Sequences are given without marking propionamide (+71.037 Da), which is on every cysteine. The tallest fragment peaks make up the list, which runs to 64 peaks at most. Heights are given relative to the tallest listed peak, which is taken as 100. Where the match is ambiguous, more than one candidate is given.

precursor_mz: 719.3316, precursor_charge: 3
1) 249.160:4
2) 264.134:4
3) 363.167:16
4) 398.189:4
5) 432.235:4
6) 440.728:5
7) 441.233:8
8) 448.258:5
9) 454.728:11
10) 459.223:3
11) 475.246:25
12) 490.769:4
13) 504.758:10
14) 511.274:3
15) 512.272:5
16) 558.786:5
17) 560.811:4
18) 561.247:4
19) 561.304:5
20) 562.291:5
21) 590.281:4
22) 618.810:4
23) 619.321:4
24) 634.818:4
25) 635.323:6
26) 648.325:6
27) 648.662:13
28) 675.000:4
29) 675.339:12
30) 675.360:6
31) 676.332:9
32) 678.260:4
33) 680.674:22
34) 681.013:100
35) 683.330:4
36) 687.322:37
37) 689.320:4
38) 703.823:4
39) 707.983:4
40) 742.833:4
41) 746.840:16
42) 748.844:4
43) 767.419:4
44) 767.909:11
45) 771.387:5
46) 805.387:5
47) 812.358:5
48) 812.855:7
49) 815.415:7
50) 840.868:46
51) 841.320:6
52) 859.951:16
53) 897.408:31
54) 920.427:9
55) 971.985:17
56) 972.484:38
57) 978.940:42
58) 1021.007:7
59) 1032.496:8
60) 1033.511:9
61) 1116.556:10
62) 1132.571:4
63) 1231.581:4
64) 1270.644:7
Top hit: AQYLGMSCDGPFKPDHYR
How sure: 99%
Other candidates: none
Theoretical neutral mass: 2154.9615 Da
Precursor mass error: +5.3 ppm
Share of listed intensity explained: 36%
Cleavages seen: 10 of 17
Protein: Adenosylhomocysteinase (AHCY, P23526)
Position in protein: 414-431
Specificity: one end was not made by the enzyme
Fragment matches: 363.167 b3, 459.223 b4-NH3, 475.246 y3, 558.786 y9²⁺, 687.322 y5, 746.840 y12²⁺, 812.358 y13²⁺, 812.855 y13²⁺ iso1, 815.415 y6, 840.868 y14²⁺, 897.408 y15²⁺, 978.940 y16²⁺, 1116.556 y9, 1231.581 y10

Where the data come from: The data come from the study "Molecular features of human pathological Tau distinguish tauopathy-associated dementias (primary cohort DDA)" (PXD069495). Source species: Homo sapiens. Sample conditions: material: cerebral cortex; clinical group: Alzheimer disease; extract: sarkosyl-insoluble fraction. The peptides result from digestion with trypsin. The instrument was timsTOF Pro.